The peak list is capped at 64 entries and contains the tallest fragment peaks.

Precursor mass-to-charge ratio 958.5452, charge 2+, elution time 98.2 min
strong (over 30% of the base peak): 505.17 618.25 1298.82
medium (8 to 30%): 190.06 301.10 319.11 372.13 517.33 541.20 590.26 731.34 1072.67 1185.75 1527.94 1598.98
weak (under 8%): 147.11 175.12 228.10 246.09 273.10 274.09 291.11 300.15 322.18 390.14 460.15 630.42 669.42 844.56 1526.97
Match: [Carbamidomethyl]-C[Carbamidomethyl]TADILLLDTLLGTLVK
Chance of being right: 75%
Observed mass: 1915.076 Da
Assignments: 505.17 b4+, 618.25 b5+, 1298.82 y12+, 1072.67 y10+, 731.34 b6+, 1185.75 y11+, 319.11 b2+, 301.10 b2-H2O+, 590.26 a5+, 517.33 y5+, 372.13 b3-H2O+, 190.06 a1+, 630.42 y6+, 844.56 y8+, 390.14 b3+, 300.15 int ADI, 291.11 a2+, 147.11 y1+

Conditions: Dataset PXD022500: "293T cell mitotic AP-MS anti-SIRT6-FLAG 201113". Species of origin: Homo sapiens. Experimental condition: strain: HEK293T; material: cells; treatment: paclitaxel (mitotic arrest); time: mitosis; medium: DMEM with 10% fetal bovine serum; extract: anti-FLAG immunoprecipitation, in-gel digest. For digestion, trypsin was used. Mass spectrometer: Q Exactive HF. Fragmentation method: HCD.